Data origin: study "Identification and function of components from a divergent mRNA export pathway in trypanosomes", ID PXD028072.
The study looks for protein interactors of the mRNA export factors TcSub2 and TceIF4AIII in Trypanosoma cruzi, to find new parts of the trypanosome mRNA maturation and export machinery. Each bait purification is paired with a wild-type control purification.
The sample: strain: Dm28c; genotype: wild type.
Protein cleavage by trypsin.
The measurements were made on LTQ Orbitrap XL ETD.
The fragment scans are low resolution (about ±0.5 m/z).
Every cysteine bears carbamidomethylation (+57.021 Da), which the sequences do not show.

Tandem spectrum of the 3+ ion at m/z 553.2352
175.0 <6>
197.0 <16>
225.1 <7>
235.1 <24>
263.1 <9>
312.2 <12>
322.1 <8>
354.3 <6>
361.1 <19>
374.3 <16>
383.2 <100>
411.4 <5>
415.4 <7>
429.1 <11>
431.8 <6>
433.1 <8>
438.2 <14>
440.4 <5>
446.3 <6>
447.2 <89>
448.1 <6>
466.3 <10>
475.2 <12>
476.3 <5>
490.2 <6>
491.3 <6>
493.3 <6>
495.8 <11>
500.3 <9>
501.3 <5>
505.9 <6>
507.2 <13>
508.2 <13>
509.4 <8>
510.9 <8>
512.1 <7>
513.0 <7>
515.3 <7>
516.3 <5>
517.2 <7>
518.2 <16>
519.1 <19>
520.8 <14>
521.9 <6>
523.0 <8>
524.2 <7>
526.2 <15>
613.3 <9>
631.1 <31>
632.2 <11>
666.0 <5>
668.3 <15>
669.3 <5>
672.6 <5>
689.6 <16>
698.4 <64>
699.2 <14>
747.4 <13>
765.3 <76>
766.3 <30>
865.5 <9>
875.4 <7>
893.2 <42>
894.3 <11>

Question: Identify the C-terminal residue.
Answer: R = arginine.

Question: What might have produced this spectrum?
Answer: YVGHSM[Oxidation]SDPDSQYR
Confidence: 99%
Close rivals: none

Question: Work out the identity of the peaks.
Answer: 175.0: y1, 466.3: y3, 668.3: y5, 765.3: y6, 383.2: y6^2+, 698.4: y12^2+, 263.1: b2, 893.2: b8, 447.2: b8^2+, 495.8: b9^2+, 526.2: b5-H2O, 875.4: b8-H2O, 438.2: b8-H2O^2+, 235.1: a2, 429.1: a4, 669.3: y5 iso1, 766.3: y6 iso1, 894.3: b8 iso1

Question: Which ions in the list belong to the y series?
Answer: y1, y3, y5, y6 and y12.